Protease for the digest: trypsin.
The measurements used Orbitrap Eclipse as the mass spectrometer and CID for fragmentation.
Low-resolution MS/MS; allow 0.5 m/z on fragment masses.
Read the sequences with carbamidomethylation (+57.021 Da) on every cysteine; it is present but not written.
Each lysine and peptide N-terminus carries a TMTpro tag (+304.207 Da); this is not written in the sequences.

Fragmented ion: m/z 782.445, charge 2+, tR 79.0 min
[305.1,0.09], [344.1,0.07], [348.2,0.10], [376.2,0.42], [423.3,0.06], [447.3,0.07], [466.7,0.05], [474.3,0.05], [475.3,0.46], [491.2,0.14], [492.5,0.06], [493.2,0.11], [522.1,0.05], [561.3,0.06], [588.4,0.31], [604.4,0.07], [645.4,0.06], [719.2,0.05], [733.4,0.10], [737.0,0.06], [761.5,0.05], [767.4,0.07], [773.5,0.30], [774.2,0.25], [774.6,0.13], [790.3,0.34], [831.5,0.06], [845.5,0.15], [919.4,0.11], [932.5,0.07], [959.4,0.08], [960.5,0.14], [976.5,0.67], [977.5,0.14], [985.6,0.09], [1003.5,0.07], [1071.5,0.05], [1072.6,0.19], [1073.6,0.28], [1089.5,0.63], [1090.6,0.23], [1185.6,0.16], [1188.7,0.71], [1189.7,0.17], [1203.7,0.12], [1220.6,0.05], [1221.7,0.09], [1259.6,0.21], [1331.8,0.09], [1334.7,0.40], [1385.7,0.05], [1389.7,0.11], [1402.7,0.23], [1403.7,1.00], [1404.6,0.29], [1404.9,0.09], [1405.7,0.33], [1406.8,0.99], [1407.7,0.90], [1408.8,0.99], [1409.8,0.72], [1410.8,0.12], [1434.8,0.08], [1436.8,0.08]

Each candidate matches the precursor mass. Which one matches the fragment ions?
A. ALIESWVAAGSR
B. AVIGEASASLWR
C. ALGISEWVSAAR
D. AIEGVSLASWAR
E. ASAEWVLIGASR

AVIGEASASLWR, option B.

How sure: 99%
Fragment matches: 1188.7 (y11); 976.5 (y9); 1089.5 (y10); 475.3 (b2); 376.2 (b1); 790.3 (y7); 588.4 (b3); 773.5 (p-H2O 2+); 1072.6 (b9-H2O or y10-NH3); 1189.7 (y11 M+1); 1185.6 (b10-H2O); 845.5 (b6); 977.5 (y9 M+1); 1203.7 (b10); 1389.7 (b11); 919.4 (y8); 348.2 (a1); 985.6 (b8-H2O); 959.4 (y9-NH3); 932.5 (b7); 447.3 (a2); 344.1 (y2-NH3); 1003.5 (b8); 645.4 (b4); 561.3 (y4); 474.3 (y3); 1071.5 (y10-H2O); 719.2 (y6)